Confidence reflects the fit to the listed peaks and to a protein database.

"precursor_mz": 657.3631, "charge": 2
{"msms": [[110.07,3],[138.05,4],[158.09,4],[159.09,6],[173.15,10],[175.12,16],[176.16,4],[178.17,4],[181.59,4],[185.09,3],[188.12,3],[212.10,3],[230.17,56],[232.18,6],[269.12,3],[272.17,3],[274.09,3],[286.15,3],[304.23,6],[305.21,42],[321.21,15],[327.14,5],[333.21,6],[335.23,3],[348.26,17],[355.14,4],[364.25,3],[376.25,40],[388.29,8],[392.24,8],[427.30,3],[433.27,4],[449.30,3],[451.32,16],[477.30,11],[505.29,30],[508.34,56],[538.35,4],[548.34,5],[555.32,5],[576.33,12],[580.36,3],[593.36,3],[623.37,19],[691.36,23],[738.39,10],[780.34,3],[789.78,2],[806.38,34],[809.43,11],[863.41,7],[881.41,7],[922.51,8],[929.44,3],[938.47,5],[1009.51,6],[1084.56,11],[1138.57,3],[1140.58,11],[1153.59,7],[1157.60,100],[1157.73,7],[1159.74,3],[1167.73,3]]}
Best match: (tmtpro)-AEADDGK(tmtpro), probability 0.99
Modified residues: a TMTpro tag on the N-terminus and a TMTpro tag on K7 | Chemical formula: C43[13C]14H94N10[15N]4O20 | Precursor error: -0.3 ppm | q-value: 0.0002 | From protein: CD2-associated protein (Cd2ap, Q9JLQ0) | Protein's organism: Mus musculus | Precursor neutral mass: 1312.712 Da | Order not shown by the fragments: none
Annotated peaks: 305.21 cleaved tag; 348.26 a1; 376.25 b1; 451.32 y1; 477.30 a2; 505.29 b2; 508.34 y2; 548.34 a3; 576.33 b3; 623.37 y3; 691.36 b4; 738.39 y4; 806.38 b5; 809.43 y5; 863.41 b6; 938.47 y6

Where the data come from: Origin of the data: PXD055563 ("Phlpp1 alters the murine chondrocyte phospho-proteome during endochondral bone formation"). Biological source: Mus musculus. The sample: material: chondrocytes; extract: total protein (unenriched); fraction: 02. Proteolytic enzyme: trypsin. Instrument: Orbitrap Fusion Lumos.